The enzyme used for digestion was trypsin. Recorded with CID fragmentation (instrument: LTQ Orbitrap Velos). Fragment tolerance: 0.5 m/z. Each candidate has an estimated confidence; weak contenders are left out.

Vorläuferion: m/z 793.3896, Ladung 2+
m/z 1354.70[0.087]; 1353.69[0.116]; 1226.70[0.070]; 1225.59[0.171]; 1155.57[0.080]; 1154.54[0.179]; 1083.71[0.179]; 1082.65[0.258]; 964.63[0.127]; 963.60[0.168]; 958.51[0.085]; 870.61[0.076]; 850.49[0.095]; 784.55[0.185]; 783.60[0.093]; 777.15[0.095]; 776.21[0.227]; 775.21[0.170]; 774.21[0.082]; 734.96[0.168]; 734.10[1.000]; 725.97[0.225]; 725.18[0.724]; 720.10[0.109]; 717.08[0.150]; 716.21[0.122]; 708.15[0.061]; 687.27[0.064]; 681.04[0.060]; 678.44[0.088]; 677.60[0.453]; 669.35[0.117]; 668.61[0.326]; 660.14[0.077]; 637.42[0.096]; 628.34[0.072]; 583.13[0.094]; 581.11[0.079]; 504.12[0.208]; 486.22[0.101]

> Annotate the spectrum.
mz,ion
628.34,y6
870.61,y8 +NK
1082.65,y10 +PD
504.12,b5
716.21,b7 +PD
958.51,b9 +NK
1154.54,b11 +PV
1225.59,b12 +A
1353.69,b13 +Q
677.60,b13^2
734.10,b14^2 +I
486.22,b5-H2O
784.55,precursor-H2O^2
1083.71,y10 13C
1155.57,b11 13C
1226.70,b12 13C
1354.70,b13 13C

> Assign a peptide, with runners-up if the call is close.
* GTEDTPDNKPVAQIT (prob. 99%)

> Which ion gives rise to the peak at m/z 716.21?
The identity of the m/z 716.21 peak is b7: the first 7 residues (GTEDTPD), charge 1+.

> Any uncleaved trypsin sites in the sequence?
No missed cleavages.

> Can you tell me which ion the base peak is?
The m/z 734.10 peak is b14^2, meaning the first 14 residues (GTEDTPDNKPVAQI), charge 2+.